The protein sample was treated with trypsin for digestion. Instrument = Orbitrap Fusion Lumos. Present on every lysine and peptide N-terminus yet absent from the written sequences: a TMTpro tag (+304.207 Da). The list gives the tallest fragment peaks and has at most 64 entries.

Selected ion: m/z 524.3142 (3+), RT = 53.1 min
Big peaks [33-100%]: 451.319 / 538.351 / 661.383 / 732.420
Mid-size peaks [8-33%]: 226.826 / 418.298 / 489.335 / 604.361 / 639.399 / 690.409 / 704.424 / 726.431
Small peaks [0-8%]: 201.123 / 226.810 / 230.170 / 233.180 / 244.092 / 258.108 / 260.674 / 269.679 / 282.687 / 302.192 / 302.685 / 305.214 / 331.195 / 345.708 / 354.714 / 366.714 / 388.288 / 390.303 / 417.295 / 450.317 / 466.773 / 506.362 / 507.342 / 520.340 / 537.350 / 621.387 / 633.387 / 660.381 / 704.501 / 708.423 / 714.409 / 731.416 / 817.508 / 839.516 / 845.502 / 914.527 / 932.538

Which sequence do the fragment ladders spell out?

Precursor m/z = 524.3142, charge = 3+, neutral mass = 1569.921 Da.

We read the y series from the C-terminus, starting from water plus a proton (19.018):
y1 451.319: +432.301 = K(+304.21)
y2 538.351: +87.032 = S
y3 639.399: +101.048 = T
y4 726.431: +87.032 = S
y5 839.516: +113.085 = L/I
How far from the last y ion to MH+? 731.41 = unidentified residues

Beginning at a proton (1.007), read the b ions from the N-terminus:
b1 418.298: +417.291 = L/I with the terminal +304.21
b2 489.335: +71.037 = A
b3 604.361: +115.026 = tentatively D
b4 661.383: +57.022 = G
b5 732.420: +71.037 = A
b6 845.502: +113.082 = L/I
b7 932.538: +87.036 = S
Subtracting water and the last b ion from MH+: 620.38 = unidentified residues

Reading, N- to C-terminus: LA[115.026]GALSTSK (unresolved stretches are given as masses). Any L could be I.

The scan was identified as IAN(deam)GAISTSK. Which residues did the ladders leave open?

N(deam) weighs 115.027, for the gap of 115.026.
Its calculated mass is 1569.922 Da, and the precursor gives 1569.921.

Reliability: 99%
Annotated peaks: 201.123: int. IS, 244.092: int. AN(deam)G, 260.674: y2-H2O++, 269.679: y2++, 305.214: whole tag, 354.714: y4-H2O++, 390.303: a1+, 418.298: b1+, 451.319: y1+, 489.335: b2+, 520.340: y2-H2O+, 538.351: y2+, 604.361: b3+, 621.387: y3-H2O+, 633.387: a4+, 639.399: y3+, 661.383: b4+, 704.424: a5+, 708.423: y4-H2O+, 714.409: b5-H2O+, 726.431: y4+, 732.420: b5+, 817.508: a6+, 839.516: y5+, 845.502: b6+, 914.527: b7-H2O+, 932.538: b7+